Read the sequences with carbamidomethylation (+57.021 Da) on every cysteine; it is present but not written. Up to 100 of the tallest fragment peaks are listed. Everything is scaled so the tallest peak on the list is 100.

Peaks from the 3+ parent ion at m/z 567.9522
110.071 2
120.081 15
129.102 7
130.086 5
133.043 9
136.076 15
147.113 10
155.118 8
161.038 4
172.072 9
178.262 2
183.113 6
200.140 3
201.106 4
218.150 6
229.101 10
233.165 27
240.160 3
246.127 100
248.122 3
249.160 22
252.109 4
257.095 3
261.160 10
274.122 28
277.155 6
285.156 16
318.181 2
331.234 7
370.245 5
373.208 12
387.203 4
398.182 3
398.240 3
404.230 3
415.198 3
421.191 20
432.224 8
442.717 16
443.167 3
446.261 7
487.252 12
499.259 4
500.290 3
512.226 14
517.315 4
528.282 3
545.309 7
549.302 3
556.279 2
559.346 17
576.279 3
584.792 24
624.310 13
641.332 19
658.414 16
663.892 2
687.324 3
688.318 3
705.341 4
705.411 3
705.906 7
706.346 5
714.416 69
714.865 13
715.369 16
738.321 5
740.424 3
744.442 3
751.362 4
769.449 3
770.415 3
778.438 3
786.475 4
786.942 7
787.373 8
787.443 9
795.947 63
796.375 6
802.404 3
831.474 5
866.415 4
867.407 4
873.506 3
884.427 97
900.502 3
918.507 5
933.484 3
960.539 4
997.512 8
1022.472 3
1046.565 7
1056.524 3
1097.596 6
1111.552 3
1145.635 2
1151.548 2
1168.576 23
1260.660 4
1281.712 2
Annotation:
mz,ion
246.127,a2
884.427,y7
274.122,b2
233.165,internal LF-28
584.792,y10^2
1168.576,y10
421.191,b3
641.332,y11^2
442.717,y7^2
285.156,internal IGN
715.369,y12^2 M+1
136.076,imm(Y)
120.081,imm(F)
512.226,internal PYHN
714.865,y12^2
624.310,y5
487.252,y4
373.208,y3
261.160,internal LF
147.113,y1
133.043,a1
172.072,internal GN
997.512,y8
432.224,internal FIGN
787.373,y6
129.102,y1-18
130.086,y1-17
738.321,internal PYHNPE
867.407,y7-17
705.341,b6
866.415,y7-18
499.259,y8^2
252.109,internal HN
398.240,internal IGNL
688.318,b6-17
687.324,b6-18
1111.552,y9
576.279,y10-17^2
398.182,internal PYH
1151.548,y10-17
110.071,imm(H)
556.279,y9^2
318.181,internal FIG
Call: CLFIGNLPYHNPEK - 0.99
Calculated mass: 1700.8345 Da | Precursor error: +0.2 ppm | Intensity explained: 60% | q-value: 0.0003 | Measured neutral mass: 1700.835 Da | Residues whose order the peaks leave open: C1-L2, P12-E13
Probably mixed in: IYTRPISSQVLDLAK (3+), giving y2 218.150, b2 277.155, y3 331.234, y4 446.261, y5 559.346, y6 658.414, b6 744.442, y7 786.475, b7 831.474, y8 873.506, b8 918.507, y9 960.539, b9 1046.565, b10 1145.635

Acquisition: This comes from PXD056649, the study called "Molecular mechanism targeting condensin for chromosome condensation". Taxon: Saccharomyces cerevisiae. Conditions of this sample: material: recombinant full-length Sgo1 with condensin holo-complex; treatment: BS3 crosslinking; extract: gel band, GluC then trypsin digest. The protease here was trypsin. MS instrument: Orbitrap Fusion Lumos.